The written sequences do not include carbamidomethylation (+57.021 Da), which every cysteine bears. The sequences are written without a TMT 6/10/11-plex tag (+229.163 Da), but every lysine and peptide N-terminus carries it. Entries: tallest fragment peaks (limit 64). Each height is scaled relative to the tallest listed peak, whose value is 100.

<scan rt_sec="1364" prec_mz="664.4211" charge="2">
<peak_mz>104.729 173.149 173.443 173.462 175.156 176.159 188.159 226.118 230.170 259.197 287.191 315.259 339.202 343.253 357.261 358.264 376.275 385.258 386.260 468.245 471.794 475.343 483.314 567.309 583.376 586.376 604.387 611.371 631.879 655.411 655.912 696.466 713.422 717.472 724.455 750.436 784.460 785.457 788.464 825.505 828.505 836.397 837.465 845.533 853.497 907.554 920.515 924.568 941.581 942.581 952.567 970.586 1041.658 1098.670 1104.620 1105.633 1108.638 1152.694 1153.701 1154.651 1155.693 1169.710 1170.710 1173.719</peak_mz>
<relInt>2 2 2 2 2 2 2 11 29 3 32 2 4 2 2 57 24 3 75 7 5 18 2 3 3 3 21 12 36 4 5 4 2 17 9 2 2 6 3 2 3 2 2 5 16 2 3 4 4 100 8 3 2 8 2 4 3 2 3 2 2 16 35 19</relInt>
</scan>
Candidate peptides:
1. GVPQIEVK, firm, 99%
Mods: only the fixed ones
Molecular formula: C55[13C]8H108N12[15N]2O16
Theoretical neutral mass: 1326.8277 Da
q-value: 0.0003
Observed mass: 1326.828 Da
Assigned peaks:
- y1+, 376.275
- y2+, 475.343
- y3+, 604.387
- y4+, 717.472
- y5+, 845.533
- y6+, 942.581
- y6++, 471.794
- y7+, 1041.658
- b1+, 287.191
- b2+, 386.260
- b3+, 483.314
- b4+, 611.371
- b5+, 724.455
- b6+, 853.497
- b7+, 952.567
- y3-H2O+, 586.376
- y5-NH3+, 828.505
- y6-H2O+, 924.568
- a1+, 259.197
- a2+, 358.264
- a4+, 583.376
- a6+, 825.505
- prec-H2O++, 655.411
- prec-NH3++, 655.912
- int. PQ, 226.118
- int. PQI, 339.202
- int. PQIE, 468.245
- int. PQIEV, 567.309
- whole tag, 230.170

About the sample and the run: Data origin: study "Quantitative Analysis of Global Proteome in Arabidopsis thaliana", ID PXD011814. Source species: Arabidopsis thaliana. The sample: material: seedling. Digestion of the proteins employed trypsin. Instrument: Q Exactive, HCD.